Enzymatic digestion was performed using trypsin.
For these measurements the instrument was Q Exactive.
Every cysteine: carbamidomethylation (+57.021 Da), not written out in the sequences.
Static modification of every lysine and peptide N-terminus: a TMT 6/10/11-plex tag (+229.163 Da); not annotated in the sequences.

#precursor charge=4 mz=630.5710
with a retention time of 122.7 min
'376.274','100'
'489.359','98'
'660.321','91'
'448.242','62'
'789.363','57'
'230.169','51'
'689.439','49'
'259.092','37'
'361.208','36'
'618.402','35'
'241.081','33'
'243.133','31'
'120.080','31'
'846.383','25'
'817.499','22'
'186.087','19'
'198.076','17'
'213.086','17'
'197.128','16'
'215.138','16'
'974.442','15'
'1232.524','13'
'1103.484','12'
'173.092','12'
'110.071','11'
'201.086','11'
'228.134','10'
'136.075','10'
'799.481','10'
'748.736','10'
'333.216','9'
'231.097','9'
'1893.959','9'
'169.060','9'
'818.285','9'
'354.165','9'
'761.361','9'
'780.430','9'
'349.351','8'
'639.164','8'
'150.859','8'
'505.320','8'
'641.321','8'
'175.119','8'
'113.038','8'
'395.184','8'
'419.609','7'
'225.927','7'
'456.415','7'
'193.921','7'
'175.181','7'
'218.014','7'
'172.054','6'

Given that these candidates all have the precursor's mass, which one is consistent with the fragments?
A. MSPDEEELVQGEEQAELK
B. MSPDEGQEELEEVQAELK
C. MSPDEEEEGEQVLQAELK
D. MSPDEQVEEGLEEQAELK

Option B.

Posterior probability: 0.99
Fragment annotation:
int. AE-CO	173.092
int. GQ	186.087
int. AE	201.086
int. PD	213.086
int. EL-CO	215.138
int. VQ	228.134
whole tag	230.169
int. EE-CO	231.097
int. EE-H2O	241.081
int. EL	243.133
int. EE	259.092
a1	333.216
b1	361.208
y1	376.274
b2	448.242
y2	489.359
y3	618.402
b4	660.321
y4	689.439
b5	789.363
y5-H2O	799.481
y5	817.499
b6	846.383
b7	974.442
b8	1103.484
b9	1232.524